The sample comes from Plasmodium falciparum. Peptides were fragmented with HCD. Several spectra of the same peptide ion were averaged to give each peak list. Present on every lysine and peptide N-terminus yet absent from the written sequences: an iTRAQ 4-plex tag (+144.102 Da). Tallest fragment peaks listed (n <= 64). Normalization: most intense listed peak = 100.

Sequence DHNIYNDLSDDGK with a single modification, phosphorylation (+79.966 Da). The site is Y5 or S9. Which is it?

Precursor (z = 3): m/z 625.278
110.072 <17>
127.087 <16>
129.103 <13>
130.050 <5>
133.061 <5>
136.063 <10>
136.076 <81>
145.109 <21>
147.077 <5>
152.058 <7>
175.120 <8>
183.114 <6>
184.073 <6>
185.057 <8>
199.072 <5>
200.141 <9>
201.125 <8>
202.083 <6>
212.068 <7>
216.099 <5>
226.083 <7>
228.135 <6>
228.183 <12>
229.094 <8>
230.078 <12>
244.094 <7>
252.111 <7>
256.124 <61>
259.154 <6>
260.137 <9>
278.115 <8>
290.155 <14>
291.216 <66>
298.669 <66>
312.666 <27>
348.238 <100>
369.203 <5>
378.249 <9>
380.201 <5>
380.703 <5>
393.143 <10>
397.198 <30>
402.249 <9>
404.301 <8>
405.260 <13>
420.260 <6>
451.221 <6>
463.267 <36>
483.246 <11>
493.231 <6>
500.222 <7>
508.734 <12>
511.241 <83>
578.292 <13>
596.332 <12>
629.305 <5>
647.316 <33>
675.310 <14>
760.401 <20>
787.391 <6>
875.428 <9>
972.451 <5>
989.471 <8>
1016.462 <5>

S9 is the site: DHNIYNDLS[Phospho]DDGK. S9 accounts for b6²⁺ at 451.221, b7²⁺ at 508.734 and b5 at 787.391, which Y5 cannot do.

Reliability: 99%
Explained peaks: 110.072 (H immonium) | 136.076 (Y immonium) | 145.109 (intact tag) | 200.141 (internal NI-CO) | 202.083 (internal ND-CO) | 228.135 (internal NI) | 230.078 (internal ND) | 252.111 (internal HN) | 256.124 (b3²⁺) | 260.137 (b1) | 278.115 (internal YN) | 291.216 (y1) | 312.666 (b4²⁺) | 348.238 (y2) | 369.203 (a2) | 380.703 (y6-H3PO4²⁺) | 393.143 (internal YND) | 397.198 (b2) | 451.221 (b6²⁺) | 463.267 (y3) | 483.246 (a3) | 493.231 (b3-H2O) | 500.222 (b7-NH3²⁺) | 508.734 (b7²⁺) | 511.241 (b3) | 578.292 (y4) | 647.316 (y5-H3PO4) | 760.401 (y6-H3PO4) | 787.391 (b5) | 875.428 (y7-H3PO4) | 989.471 (y8-H3PO4) | 1016.462 (b7)